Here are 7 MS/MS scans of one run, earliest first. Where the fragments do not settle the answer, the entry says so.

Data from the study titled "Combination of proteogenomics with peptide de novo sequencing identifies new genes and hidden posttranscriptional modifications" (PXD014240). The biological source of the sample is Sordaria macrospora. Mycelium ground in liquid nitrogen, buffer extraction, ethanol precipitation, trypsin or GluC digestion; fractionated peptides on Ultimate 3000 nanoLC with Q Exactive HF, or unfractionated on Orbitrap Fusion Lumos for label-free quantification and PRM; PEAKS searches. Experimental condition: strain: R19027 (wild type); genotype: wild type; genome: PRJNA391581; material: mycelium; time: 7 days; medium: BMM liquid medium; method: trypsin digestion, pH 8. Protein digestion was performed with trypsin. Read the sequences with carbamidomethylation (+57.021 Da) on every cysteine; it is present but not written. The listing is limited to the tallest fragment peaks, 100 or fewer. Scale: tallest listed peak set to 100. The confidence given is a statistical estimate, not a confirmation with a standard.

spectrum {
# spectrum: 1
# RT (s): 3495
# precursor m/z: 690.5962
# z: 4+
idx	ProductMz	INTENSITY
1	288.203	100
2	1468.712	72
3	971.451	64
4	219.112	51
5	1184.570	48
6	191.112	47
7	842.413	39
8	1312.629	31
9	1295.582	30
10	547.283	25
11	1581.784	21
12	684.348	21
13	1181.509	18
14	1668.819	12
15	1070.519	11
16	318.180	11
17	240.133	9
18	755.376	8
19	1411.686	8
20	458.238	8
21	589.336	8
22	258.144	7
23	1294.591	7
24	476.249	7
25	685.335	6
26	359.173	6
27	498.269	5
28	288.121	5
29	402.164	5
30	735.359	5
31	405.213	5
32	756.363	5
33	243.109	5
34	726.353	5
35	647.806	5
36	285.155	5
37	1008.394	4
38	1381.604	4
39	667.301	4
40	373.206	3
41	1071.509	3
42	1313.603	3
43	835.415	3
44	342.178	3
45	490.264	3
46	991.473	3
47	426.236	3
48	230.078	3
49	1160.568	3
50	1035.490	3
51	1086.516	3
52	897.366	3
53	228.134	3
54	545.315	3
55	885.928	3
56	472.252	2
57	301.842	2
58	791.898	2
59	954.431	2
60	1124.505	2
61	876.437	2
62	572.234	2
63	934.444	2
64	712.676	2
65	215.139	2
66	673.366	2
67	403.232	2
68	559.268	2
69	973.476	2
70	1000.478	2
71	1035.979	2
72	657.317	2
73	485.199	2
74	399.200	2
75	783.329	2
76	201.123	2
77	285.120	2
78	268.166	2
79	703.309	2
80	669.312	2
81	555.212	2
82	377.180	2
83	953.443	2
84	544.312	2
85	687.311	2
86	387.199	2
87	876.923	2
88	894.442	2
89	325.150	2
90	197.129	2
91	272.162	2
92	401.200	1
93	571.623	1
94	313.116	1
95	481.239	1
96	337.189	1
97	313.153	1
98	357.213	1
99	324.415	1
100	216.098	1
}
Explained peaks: 288.20 y2 +IR; 403.23 y3 +D; 490.26 y4 +S; 547.28 y5 +G; 684.35 y6 +H; 755.38 y7 +A; 842.41 y8 +S; 971.45 y9 +E; 1070.52 y10 +V; 1184.57 y11 +N; 1312.63 y12 +Q; 1411.69 y13 +V; 1468.71 y14 +G; 1581.78 y15 +L; 1668.82 y16 +S; 1035.49 y20++; 219.11 b2 +AF; 318.18 b3 +V; 405.21 b4 +S; 476.25 b5 +A; 589.34 b6 +L; 876.44 b9 +TAD; 472.25 y4-H2O; 953.44 y9-H2O; 954.43 y9-NH3; 1294.59 y12-H2O; 1295.58 y12-NH3; 647.81 y12-H2O++; 726.35 y14-NH3++; 876.92 y17-NH3++; 991.47 y19-NH3++; 387.20 b4-H2O; 458.24 b5-H2O; 973.48 b10-NH3; 1160.57 b12-H2O; 197.13 LT-H2O internal; 201.12 SL internal; 215.14 LT internal; 216.10 NT internal; 228.13 VQ internal; 230.08 DN internal; 240.13 VSA-H2O internal; 243.11 QN internal; 258.14 VSA internal; 272.16 SAL internal; 285.16 GVQ internal; 342.18 VQN internal; 357.21 ALTA internal; 373.21 SALT internal; 399.20 GVQN internal; 401.20 LTAD internal; 402.16 TADN internal
Sequences that fit:
1) AFVSALTADNTSLGVQNVESAHGSDIR: 99%
Molecular formula: C116H187N35O43 | Theoretical neutral mass: 2758.3522 Da | Share of listed intensity explained: 78% | Protein match: DUF410 domain protein (SMACR_07550, A0A8S8ZUD2) | Protein's organism: Sordaria macrospora | Neutral mass: 2758.356 Da

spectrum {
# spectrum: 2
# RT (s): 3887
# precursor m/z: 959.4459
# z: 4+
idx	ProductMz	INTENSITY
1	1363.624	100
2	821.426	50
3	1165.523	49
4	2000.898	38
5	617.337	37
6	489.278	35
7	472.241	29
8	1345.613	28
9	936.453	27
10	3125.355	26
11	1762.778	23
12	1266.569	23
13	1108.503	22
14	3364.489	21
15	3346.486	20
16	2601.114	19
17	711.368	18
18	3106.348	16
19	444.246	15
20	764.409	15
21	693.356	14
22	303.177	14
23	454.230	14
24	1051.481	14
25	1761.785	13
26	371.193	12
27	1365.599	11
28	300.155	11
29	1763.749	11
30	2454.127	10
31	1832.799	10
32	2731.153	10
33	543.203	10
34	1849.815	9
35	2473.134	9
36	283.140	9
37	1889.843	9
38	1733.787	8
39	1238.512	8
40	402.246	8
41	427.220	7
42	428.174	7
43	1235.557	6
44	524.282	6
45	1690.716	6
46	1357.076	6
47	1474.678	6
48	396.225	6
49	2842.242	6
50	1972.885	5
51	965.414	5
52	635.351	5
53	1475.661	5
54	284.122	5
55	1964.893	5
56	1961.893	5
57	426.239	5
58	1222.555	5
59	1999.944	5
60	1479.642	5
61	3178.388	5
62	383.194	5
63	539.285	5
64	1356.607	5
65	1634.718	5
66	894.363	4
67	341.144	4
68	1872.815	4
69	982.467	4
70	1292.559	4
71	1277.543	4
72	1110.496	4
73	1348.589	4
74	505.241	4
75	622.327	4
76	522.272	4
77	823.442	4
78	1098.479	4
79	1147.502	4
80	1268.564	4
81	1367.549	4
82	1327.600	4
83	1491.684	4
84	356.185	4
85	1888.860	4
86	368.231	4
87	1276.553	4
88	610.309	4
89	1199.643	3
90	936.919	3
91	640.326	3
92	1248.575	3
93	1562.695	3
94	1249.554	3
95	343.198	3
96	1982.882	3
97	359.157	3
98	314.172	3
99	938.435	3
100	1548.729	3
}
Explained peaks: 303.18 y2 +QR; 402.25 y3 +V; 489.28 y4 +S; 617.34 y5 +Q; 764.41 y6 +F; 821.43 y7 +G; 936.45 y8 +D; 1051.48 y9 +D; 1108.50 y10 +G; 1165.52 y11 +G; 1266.57 y12 +T; 1363.62 y13 +P; 1491.68 y15 +GA; 2601.11 y25; 2842.24 y27 +IQ; 300.16 b3 +GLE; 371.19 b4 +A; 472.24 b5 +T; 640.33 b7 +PA; 711.37 b8 +A; 3346.49 b34; 1147.50 y11-H2O; 1249.55 y12-NH3; 1345.61 y13-H2O; 936.92 y19-NH3++; 1292.56 y25-NH3++; 3178.39 y31-NH3; 454.23 b5-H2O; 693.36 b8-H2O; 2454.13 b25-H2O; 343.20 a4; 444.25 a5; 283.14 PAN internal; 314.17 LEA internal; 359.16 ETAG internal; 396.23 PANI internal; 428.17 PTGGD internal; 524.28 PANIQ internal; 543.20 PTGGDD internal
Sequences that fit:
1) GLEATPAAPANIQSWADDHPETAGAPTGGDDGFQSVQR: 99%
Molecular formula: C163H244N48O60 | Theoretical neutral mass: 3833.7517 Da | Share of listed intensity explained: 61% | Protein match: YAG7-like dimerisation domain-containing protein (SMACR_08269, A0A8S8ZRD1) | Protein's organism: Sordaria macrospora | Neutral mass: 3833.754 Da

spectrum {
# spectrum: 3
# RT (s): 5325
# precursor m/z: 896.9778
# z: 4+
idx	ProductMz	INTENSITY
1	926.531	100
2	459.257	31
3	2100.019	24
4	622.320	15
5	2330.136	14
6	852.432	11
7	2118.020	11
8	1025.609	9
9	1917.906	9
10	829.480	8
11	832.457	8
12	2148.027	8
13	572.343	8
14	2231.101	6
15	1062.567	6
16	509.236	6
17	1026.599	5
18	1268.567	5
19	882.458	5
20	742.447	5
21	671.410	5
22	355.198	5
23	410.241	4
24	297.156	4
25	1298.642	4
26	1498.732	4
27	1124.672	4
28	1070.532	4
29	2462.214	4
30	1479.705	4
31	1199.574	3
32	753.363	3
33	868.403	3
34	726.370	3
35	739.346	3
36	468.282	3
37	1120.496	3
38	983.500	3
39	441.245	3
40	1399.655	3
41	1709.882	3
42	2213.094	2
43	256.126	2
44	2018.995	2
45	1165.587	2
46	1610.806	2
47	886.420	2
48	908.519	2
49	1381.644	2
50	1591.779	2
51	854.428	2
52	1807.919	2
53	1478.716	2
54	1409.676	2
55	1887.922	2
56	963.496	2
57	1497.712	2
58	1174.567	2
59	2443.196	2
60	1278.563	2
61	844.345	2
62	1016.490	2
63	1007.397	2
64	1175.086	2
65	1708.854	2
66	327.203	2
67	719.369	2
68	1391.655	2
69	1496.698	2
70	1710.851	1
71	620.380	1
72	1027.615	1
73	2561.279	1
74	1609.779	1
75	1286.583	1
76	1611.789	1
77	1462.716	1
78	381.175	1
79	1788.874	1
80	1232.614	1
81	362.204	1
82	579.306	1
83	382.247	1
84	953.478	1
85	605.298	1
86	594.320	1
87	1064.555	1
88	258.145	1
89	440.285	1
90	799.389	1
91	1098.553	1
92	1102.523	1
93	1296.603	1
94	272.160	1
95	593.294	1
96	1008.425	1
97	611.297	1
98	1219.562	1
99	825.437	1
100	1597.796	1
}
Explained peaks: 362.20 y3 +SQK; 459.26 y4 +P; 572.34 y5 +L; 671.41 y6 +V; 742.45 y7 +A; 829.48 y8 +S; 926.53 y9 +P; 1025.61 y10 +V; 1124.67 y11 +V; 739.35 b7; 852.43 b8 +I; 1062.57 b10 +PL; 1462.72 b14; 2019.00 b19; 2148.03 b20 +E; 1174.57 b22++ +LS; 258.15 y2-NH3; 441.25 y4-H2O; 327.20 y6-H2O++; 908.52 y9-H2O; 2330.14 b22-H2O; 2443.20 b23-H2O; 297.16 PAQ internal; 355.20 VPSA internal; 381.18 PDPA internal; 410.24 PAQI internal; 468.28 PSAVL internal; 509.24 PDPAQ internal; 620.38 PAQIPL internal; 622.32 PDPAQI internal
Sequences that fit:
1) VMPDPAQIPLPESSPSKDEELSLVVPSAVLPSQK: 99%
Molecular formula: C159H262N38O53S | Theoretical neutral mass: 3583.8695 Da | Share of listed intensity explained: 59% | Protein match: TOG domain-containing protein (SMACR_00859, A0A8S9A486) | Protein's organism: Sordaria macrospora | Neutral mass: 3583.882 Da

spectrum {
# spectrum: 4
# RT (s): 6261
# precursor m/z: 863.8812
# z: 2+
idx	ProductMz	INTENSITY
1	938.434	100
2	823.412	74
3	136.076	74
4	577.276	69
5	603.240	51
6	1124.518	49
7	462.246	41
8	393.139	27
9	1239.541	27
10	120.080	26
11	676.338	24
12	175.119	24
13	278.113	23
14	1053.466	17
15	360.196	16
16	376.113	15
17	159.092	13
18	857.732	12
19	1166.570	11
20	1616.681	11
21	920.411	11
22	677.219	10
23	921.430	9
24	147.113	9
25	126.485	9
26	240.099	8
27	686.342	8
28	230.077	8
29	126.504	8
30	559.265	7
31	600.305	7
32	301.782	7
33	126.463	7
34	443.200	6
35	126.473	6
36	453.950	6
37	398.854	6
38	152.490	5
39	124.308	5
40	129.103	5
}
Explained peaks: 175.12 y1 +R; 462.25 y3 +TW; 577.28 y4 +D; 676.34 y5 +V; 823.41 y6 +F; 938.43 y7 +D; 1124.52 y8 +W; 1239.54 y9 +D; 603.24 b5; 559.27 y4-H2O; 230.08 ND internal; 278.11 YN internal; 393.14 YND internal; 120.08 F immonium; 136.08 Y immonium; 159.09 W immonium
Sequences that fit:
1) (-17.03)-QVYNDWDFVDTWR: 99%
Molecular formula: C81H103N19O24 | Theoretical neutral mass: 1725.7423 Da | Share of listed intensity explained: 75% | Protein match: NADP-dependent oxidoreductase domain-containing protein (SMACR_01090, A0A8S8ZGU4) | Protein's organism: Sordaria macrospora | Neutral mass: 1725.748 Da

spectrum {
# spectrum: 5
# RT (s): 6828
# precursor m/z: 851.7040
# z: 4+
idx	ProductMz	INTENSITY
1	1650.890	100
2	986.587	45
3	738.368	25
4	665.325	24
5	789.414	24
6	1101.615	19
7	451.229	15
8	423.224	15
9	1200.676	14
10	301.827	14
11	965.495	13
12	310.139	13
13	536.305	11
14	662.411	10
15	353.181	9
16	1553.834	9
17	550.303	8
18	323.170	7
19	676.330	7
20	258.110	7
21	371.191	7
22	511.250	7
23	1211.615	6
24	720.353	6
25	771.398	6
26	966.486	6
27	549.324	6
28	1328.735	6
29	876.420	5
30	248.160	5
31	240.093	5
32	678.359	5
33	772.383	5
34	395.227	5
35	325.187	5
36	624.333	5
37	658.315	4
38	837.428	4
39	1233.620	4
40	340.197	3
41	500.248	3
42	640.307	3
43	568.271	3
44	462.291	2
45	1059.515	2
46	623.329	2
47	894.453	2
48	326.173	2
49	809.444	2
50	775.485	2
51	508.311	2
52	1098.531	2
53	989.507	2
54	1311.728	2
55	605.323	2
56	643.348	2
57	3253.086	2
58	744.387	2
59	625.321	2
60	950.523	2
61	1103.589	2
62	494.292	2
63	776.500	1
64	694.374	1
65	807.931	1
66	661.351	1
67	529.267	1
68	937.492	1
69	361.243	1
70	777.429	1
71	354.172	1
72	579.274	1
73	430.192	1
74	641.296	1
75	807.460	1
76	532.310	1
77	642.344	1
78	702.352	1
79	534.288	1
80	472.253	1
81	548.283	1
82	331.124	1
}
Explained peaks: 248.16 y2 +TK; 361.24 y3 +L; 462.29 y4 +T; 549.32 y5 +S; 662.41 y6 +L; 775.49 y7 +I; 986.59 y9 +PN; 1101.62 y10 +D; 1200.68 y11 +V; 1328.74 y12 +Q; 1553.83 y14 +PQ; 777.43 y14++; 1650.89 y15 +P; 258.11 b2 +EQ; 371.19 b3 +L; 676.33 b6 +FSA; 789.41 b7 +L; 1098.53 b10 +PPD; 1211.62 b11 +I; 1311.73 y12-NH3; 353.18 b3-H2O; 354.17 b3-NH3; 500.25 b4-H2O; 658.32 b6-H2O; 771.40 b7-H2O; 772.38 b7-NH3; 965.50 b9-H2O; 966.49 b9-NH3; 310.14 PPD internal; 323.17 PPQ internal; 325.19 PNI internal; 326.17 PDI internal; 423.22 LPPD internal; 451.23 PPQQ internal; 536.31 PPDII internal; 568.27 PQQVD internal; 665.33 PPQQVD internal
Sequences that fit:
1) EQLFSALPPDIISDVGAPPQQVDPNILSTLTK: 99%
Molecular formula: C153H247N37O50 | Theoretical neutral mass: 3402.7923 Da | Share of listed intensity explained: 74% | Protein match: PAN2-PAN3 deadenylation complex catalytic subunit PAN2 (PAN2, A0A8S8ZP52) | Protein's organism: Sordaria macrospora | Neutral mass: 3402.787 Da

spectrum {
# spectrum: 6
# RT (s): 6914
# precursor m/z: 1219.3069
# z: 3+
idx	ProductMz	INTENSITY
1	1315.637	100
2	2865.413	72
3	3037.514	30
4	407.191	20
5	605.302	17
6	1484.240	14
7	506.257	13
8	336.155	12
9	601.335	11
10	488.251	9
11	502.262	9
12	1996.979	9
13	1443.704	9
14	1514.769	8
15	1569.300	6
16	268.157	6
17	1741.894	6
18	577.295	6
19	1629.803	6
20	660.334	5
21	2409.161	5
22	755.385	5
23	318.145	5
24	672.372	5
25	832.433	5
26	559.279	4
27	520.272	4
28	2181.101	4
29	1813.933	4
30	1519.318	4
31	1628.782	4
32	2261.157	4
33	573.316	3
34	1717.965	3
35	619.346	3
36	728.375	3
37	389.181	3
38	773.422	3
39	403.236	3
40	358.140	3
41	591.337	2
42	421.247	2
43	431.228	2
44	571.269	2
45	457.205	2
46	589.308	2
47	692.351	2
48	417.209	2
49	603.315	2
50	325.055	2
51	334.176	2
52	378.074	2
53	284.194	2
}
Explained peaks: 605.30 y5; 832.43 y7 +NL; 1315.64 y11; 1514.77 y13 +AK; 1741.89 y15 +LN; 3037.51 y28; 520.27 b5; 619.35 b6 +V; 431.23 b4-H2O; 502.26 b5-H2O; 601.34 b6-H2O; 672.37 b7-H2O; 773.42 b8-H2O; 318.15 ATY-H2O internal; 334.18 YAV internal; 336.16 ATY internal; 358.14 PEM internal; 407.19 ATYA internal
Sequences that fit:
1) IATYAVATPEMVNLAINAALNAKPAWENLPFADR: 60%
Neutral mass: 3654.899 Da

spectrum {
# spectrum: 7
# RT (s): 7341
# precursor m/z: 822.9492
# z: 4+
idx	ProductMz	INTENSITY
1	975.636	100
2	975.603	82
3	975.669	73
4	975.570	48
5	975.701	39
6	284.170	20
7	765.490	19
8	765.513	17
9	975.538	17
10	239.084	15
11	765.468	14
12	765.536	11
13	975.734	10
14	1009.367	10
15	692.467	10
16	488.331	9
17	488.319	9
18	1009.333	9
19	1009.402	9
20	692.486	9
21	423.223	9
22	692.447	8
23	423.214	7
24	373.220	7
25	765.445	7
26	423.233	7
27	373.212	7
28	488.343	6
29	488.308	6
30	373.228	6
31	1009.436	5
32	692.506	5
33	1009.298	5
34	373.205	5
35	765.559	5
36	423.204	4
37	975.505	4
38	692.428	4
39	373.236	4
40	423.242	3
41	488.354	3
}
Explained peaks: 284.17 y2 +HK; 765.49 y7; 975.64 y9 +PL; 488.32 y9++; 423.22 PPDL internal
Sequences that fit:
1) MTETVM(+15.99)PPDLLALM(+15.99)KPEWVVPLVAVLVHK: 45%
2) M(+15.99)TETVM(+15.99)PPDLLALMKPEWVVPLVAVLVHK: 10%
3) M(+15.99)TETVMPPDLLALM(+15.99)KPEWVVPLVAVLVHK: 5%
Neutral mass: 3287.768 Da